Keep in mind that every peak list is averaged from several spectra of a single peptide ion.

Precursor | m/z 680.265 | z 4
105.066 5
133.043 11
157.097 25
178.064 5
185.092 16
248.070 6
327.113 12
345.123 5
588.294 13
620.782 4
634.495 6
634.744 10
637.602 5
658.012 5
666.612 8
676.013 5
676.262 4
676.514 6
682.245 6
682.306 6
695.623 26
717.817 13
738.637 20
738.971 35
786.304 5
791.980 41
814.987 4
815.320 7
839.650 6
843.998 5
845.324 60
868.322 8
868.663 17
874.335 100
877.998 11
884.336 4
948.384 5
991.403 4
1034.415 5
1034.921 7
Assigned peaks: 133.043 is immonium C(cam), 157.097 is a2, 185.092 is b2, 248.070 is int(SC(cam)), 327.113 is b3-H2O, 345.123 is b3, 588.294 is y5, 637.602 is y14+++, 666.612 is y15+++, 676.013 is p-NH3++++, 676.262 is p-NH3++++ M+1, 676.514 is p-NH3++++ M+2, 695.623 is y16+++, 717.817 is y11++, 738.637 is y17+++, 738.971 is y17+++ M+1, 791.980 is y18+++, 845.324 is y19+++, 874.335 is y20+++, 1034.415 is y16-NH3++, 1034.921 is y16-NH3++ M+1
What it could be: {"PSC(cam)C(cam)ESSC(cam)C(cam)RPC(cam)C(cam)C(cam)LRPVC(cam)GR": "90%"}
PTMs: carbamidomethylation on C3, carbamidomethylation on C4, carbamidomethylation on C8, carbamidomethylation on C9, carbamidomethylation on C12, carbamidomethylation on C13, carbamidomethylation on C14 and carbamidomethylation on C19
Formula: C100H168N38O35S8
Monoisotopic mass: 2717.0300 Da
Matched intensity: 78%

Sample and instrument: Organism: Homo sapiens. Fragmentation type: HCD.